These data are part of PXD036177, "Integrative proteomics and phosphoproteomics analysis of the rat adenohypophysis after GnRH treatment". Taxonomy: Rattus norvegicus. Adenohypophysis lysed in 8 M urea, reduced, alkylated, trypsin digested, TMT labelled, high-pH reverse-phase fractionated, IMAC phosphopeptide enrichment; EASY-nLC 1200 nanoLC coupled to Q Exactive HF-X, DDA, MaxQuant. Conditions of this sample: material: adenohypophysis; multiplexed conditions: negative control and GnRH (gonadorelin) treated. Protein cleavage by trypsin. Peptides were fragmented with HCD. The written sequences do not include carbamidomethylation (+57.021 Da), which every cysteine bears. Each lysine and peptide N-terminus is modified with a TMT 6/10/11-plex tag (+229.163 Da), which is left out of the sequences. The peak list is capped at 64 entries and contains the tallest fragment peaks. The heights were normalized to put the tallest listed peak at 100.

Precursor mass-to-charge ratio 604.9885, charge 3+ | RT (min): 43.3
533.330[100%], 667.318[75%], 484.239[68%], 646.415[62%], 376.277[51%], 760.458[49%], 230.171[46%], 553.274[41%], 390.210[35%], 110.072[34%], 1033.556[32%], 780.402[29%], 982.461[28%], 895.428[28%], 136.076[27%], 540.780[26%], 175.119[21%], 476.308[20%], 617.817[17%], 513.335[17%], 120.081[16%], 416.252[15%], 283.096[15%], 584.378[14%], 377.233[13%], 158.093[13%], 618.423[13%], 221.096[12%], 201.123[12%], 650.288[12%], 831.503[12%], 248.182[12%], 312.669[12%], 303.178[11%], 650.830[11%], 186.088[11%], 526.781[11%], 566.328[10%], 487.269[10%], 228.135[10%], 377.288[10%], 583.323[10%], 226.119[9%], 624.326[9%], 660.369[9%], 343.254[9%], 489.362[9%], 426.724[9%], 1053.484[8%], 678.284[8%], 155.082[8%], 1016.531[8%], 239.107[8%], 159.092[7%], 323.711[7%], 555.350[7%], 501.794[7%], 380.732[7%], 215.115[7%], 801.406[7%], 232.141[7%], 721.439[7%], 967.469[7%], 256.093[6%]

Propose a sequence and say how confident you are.
  FVGINASDINYSAGR: 99%

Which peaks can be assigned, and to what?
b3 533.330; y6 667.318; b4 646.415; b5 760.458; cleaved tag 230.171; y5 553.274; y4 390.210; b8 1033.556; y7 780.402; y9 982.461; y8 895.428; imm Y 136.076; y1 175.119; b2 476.308; imm F 120.081; y1-NH3 158.093; a4 618.423; y6-NH3 650.288; y3 303.178; int(NA) 186.088; int(IN) 228.135; b8-NH3 1016.531; y2-NH3 215.115; y2 232.141

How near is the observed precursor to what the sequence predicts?
The calculated m/z comes out at 604.9862, for an error of +3.7 ppm.

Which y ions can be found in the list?
y1, y2, y3, y4, y5, y6, y7, y8 and y9.

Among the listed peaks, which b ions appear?
b2, b3, b4, b5 and b8.